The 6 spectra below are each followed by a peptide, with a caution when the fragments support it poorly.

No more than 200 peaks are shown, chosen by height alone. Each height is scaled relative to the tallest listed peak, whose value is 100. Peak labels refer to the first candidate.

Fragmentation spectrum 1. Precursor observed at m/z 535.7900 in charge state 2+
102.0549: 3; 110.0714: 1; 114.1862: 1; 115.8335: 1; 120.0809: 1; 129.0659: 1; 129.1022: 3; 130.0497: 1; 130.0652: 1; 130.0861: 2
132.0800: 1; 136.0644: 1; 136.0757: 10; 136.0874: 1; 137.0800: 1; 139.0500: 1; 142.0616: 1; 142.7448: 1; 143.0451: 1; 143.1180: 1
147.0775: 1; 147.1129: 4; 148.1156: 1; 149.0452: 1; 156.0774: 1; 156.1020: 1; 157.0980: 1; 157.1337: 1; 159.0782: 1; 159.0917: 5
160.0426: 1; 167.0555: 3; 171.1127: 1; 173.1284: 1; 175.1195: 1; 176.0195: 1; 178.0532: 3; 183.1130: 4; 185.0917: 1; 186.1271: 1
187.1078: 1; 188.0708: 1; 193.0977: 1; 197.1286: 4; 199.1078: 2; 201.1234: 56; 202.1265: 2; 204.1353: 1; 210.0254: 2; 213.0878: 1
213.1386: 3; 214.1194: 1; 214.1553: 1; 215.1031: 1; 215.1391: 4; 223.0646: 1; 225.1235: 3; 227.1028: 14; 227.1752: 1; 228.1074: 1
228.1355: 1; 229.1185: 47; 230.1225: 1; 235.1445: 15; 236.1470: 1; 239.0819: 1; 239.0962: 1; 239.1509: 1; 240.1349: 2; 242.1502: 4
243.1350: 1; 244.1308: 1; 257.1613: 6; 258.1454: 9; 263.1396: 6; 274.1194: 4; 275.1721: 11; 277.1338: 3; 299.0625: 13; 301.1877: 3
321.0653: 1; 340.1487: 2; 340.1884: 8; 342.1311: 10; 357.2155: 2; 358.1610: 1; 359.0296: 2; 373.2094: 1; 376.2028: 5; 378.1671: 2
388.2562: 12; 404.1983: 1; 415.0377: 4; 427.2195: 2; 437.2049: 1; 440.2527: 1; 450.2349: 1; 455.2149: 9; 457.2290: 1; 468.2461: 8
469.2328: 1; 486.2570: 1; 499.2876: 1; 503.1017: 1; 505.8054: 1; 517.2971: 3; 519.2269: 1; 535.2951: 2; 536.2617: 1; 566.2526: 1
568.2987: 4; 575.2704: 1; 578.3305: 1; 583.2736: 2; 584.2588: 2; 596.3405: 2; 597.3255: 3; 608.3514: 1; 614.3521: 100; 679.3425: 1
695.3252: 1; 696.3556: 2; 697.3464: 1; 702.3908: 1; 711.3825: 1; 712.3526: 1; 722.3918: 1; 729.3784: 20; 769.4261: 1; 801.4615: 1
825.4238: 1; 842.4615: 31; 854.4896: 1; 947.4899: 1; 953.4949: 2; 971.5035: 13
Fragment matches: y1 +K (147.1129) | y6(2+) (373.2094) | y7 +P (842.4615) | b2 +DI (229.1185) | b4 +PE (455.2149) | b5 +E (584.2588) | b6 +I (697.3464) | y1-18 (129.1022) | y1-17 (130.0861) | y2-17 (244.1308) | y3-17 (357.2155) | b4-18 (437.2049) | b5-18 (566.2526) | a2 (201.1234) | a4 (427.2195) | internal IPE (340.1884) | internal IPEE (469.2328) | internal PEEILN (696.3556) | imm E (102.0549) | y1 13C (148.1156) | a2 13C (202.1265) | b2 13C (230.1225)
Candidates, best first:
1. DIPEEILNK (0.75)

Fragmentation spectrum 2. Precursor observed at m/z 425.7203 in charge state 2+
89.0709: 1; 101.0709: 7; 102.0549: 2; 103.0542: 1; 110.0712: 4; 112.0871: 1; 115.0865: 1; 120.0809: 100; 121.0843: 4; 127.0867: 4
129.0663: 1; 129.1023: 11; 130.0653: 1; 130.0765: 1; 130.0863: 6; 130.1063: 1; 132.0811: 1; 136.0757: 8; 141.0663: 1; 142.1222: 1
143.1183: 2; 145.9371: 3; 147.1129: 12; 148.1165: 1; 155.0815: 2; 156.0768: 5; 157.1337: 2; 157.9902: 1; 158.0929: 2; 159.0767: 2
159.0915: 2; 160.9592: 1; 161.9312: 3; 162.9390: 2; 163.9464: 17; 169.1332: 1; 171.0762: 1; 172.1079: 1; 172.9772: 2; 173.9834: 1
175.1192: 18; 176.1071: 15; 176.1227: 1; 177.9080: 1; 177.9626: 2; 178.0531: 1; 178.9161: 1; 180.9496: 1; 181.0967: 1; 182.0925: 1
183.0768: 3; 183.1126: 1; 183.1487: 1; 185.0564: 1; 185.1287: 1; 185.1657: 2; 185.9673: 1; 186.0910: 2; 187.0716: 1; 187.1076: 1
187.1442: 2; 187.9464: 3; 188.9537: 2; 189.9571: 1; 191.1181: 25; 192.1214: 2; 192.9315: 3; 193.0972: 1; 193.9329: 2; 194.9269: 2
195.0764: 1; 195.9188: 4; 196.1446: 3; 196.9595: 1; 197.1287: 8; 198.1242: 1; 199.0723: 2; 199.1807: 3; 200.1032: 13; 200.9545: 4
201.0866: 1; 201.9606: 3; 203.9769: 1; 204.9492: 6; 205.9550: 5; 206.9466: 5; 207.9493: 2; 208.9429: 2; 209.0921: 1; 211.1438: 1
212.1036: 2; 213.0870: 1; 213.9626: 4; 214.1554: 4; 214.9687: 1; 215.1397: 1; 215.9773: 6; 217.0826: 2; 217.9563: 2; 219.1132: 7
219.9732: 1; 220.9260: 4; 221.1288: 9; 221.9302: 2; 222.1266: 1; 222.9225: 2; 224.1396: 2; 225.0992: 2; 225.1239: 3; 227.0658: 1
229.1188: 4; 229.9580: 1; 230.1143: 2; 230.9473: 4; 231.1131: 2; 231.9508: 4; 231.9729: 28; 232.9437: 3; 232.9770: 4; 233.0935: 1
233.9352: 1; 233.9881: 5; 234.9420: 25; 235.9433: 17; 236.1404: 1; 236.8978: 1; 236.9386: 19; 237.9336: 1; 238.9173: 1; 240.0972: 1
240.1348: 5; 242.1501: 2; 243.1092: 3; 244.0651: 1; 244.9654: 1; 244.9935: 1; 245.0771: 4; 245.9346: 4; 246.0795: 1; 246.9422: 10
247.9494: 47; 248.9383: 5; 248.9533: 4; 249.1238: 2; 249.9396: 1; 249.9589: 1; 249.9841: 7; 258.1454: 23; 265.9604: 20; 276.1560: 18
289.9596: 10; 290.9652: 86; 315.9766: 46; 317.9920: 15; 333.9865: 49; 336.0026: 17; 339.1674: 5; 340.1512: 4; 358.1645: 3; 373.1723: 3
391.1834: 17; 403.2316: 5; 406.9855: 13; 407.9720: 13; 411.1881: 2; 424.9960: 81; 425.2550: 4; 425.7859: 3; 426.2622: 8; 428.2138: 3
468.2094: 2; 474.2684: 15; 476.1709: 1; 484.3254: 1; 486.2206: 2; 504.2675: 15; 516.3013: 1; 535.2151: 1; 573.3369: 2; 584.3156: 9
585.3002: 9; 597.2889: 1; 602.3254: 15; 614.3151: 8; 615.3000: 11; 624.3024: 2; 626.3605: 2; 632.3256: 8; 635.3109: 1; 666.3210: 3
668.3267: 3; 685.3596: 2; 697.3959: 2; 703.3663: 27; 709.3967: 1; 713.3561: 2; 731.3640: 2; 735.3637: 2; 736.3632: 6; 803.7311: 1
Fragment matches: y1 +K (147.1129) | y2 +E (276.1560) | y3 +D (391.1834) | y4 +I (504.2675) | y5 +Q (632.3256) | y6 +A (703.3663) | b2 +FA (219.1132) | y1-18 (129.1023) | y1-17 (130.0863) | y2-18 (258.1454) | y3-18 (373.1723) | y5-18 (614.3151) | y5-17 (615.3000) | y6-18 (685.3596) | a2 (191.1181) | internal IDE-18 (340.1512) | internal IDE (358.1645) | internal AQID (428.2138) | internal QIDE (486.2206) | imm Q (101.0709) | imm E (102.0549) | imm F (120.0809) | imm F 13C (121.0843) | y1 13C (148.1165) | a2 13C (192.1214)
Candidates, best first:
1. FAQIDEK (0.98)
Modified residues: none; Calculated mass: 849.4232 Da; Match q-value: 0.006

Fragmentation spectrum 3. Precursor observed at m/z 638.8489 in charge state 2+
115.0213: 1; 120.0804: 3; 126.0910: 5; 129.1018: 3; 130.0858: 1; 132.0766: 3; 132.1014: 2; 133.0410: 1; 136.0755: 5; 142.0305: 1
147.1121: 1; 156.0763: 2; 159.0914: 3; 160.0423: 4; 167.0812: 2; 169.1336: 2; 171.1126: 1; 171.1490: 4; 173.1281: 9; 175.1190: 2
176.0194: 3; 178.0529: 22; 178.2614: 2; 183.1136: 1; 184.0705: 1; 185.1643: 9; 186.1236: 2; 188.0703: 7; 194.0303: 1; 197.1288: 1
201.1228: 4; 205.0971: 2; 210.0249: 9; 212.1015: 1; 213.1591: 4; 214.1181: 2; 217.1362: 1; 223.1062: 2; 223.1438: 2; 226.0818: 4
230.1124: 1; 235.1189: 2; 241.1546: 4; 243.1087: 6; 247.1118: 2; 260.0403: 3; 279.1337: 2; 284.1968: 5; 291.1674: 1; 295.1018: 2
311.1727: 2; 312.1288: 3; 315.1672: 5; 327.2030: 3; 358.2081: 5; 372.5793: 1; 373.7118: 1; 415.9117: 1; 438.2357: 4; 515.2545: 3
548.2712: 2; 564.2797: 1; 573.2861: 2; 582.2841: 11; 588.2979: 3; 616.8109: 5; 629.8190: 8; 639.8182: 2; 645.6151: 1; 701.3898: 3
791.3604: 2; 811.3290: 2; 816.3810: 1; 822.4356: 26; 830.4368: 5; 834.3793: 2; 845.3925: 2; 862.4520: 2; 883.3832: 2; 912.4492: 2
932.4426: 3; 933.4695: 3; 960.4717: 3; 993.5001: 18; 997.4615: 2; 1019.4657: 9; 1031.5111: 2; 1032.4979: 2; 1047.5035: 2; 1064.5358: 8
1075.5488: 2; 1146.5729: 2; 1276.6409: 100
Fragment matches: y1 +K (147.1121) | y3 +GS (291.1674) | y4 +F (438.2357) | y8 (822.4356) | y10 +NQ (1064.5358) | b2 +IV (213.1591) | b3 +N (327.2030) | y1-18 (129.1018) | y1-17 (130.0858) | y9-17 (933.4695) | y10-17 (1047.5035) | y11-17 (1146.5729) | a2 (185.1643) | imm F (120.0804)
Candidates, best first:
1. IVNQPSSLFGSK (0.75)

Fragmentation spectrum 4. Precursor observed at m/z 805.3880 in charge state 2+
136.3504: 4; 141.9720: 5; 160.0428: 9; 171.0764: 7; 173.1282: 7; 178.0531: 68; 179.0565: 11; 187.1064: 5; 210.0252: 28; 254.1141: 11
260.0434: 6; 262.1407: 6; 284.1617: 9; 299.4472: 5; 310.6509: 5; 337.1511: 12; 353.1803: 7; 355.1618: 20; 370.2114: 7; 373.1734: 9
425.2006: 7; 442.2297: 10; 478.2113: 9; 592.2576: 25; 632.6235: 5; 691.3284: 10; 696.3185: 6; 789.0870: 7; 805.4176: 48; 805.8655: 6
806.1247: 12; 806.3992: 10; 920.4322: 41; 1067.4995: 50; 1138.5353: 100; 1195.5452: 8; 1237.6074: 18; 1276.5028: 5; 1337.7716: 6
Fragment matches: none made
Candidates, best first: unidentified

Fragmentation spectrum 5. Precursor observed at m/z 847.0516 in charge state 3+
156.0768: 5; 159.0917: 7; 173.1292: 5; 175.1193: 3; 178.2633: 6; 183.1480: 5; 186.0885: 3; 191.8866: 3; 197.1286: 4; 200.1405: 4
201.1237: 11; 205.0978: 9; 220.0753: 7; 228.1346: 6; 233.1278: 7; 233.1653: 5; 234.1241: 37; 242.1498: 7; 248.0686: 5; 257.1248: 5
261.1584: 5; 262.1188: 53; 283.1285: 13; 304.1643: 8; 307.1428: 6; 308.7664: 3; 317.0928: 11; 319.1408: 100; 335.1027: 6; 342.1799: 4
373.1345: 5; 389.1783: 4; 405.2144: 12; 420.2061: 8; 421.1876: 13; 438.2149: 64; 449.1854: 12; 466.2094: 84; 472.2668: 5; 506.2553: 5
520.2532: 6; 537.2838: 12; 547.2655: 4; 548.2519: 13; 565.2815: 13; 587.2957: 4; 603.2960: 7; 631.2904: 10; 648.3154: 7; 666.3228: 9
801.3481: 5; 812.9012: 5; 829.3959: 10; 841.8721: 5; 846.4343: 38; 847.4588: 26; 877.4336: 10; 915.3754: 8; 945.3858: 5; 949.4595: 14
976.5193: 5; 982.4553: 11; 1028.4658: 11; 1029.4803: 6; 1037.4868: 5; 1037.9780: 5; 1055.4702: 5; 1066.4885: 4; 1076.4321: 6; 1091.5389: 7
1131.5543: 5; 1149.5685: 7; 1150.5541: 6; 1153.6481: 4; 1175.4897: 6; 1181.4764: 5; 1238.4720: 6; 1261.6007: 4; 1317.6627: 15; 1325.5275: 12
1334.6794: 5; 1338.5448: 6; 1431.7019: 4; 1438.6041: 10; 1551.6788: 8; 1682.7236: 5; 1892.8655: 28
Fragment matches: y2 +C[Carbamidomethyl]K (307.1428) | y7 (915.3754) | y9 +HE (1181.4764) | y10 +G (1238.4720) | y11 +S (1325.5275) | y12 +L (1438.6041) | y13 +L (1551.6788) | y14 +M (1682.7236) | y14(2+) (841.8721) | y16 +PI (1892.8655) | y17(2+) +A (982.4553) | b2 +C[Carbamidomethyl]S (248.0686) | b3 +S (335.1027) | b15(2+) (812.9012) | y7-18(2+) (449.1854) | y18-18(2+) (1037.4868) | b3-18 (317.0928) | b19-17(2+) (1028.4658) | a2 (220.0753)
Candidates, best first:
1. C[Carbamidomethyl]SSLQAPIMLLSGHEGEVYC[Carbamidomethyl]C[Carbamidomethyl]K (0.98)
Modified residues: carbamidomethylation on C1, carbamidomethylation on C20 and carbamidomethylation on C21; Calculated mass: 2538.1375 Da; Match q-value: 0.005

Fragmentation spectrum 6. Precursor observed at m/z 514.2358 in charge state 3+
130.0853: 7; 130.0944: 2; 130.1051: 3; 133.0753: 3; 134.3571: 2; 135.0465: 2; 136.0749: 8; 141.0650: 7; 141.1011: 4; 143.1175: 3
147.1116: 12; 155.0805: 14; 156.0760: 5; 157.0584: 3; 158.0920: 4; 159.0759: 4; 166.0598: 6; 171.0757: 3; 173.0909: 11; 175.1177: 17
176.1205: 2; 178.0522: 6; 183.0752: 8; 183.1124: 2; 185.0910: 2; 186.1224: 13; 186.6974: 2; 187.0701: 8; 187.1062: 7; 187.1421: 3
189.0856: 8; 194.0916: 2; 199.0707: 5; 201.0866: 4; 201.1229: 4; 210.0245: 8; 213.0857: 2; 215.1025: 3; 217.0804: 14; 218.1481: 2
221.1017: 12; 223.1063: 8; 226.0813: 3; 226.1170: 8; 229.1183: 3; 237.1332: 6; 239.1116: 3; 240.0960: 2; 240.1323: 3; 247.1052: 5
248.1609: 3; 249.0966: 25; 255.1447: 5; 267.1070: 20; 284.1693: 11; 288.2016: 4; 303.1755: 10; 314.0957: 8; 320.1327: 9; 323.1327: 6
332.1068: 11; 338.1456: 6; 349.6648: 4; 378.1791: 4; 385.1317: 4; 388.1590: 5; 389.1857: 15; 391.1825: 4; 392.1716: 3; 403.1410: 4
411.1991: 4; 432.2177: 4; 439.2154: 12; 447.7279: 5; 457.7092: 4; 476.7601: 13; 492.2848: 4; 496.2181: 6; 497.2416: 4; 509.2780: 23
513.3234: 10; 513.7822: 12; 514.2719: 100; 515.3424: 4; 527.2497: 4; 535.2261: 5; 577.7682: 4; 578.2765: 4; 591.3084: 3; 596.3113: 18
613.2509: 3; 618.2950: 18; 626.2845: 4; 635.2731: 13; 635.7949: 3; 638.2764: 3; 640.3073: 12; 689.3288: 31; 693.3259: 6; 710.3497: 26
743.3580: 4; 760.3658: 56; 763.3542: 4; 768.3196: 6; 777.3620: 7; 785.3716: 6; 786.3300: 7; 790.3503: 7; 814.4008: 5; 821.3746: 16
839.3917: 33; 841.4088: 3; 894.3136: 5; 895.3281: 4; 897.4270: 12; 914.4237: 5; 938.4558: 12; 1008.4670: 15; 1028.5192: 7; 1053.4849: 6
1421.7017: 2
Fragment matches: y1 +K (147.1116) | y2 +H (284.1693) | y4 +PQ (509.2780) | y4(2+) (255.1447) | y5 +S (596.3113) | y6 +N (710.3497) | y7 +E (839.3917) | y8 +V (938.4558) | y9 +D (1053.4849) | y9(2+) (527.2497) | y10(2+) +T (577.7682) | y11(2+) +D (635.2731) | b2 +EA (201.0866) | y1-17 (130.0853) | y6-17 (693.3259) | y7-18 (821.3746) | y7-18(2+) (411.1991) | y11-18(2+) (626.2845) | b2-18 (183.0752) | a2 (173.0909) | internal DTD-18 (314.0957) | internal DTD (332.1068) | internal ADTD (403.1410)
Candidates, best first:
1. EAADTDVENSPQHK (0.99)
Modified residues: none; Calculated mass: 1539.6801 Da; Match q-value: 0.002

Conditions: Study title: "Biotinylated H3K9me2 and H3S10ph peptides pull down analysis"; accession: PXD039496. The origin of the sample is Mus musculus. Protease: trypsin. The instrument was Orbitrap Fusion Lumos. The software merged each recognised isotope cluster into one peak at charge 1.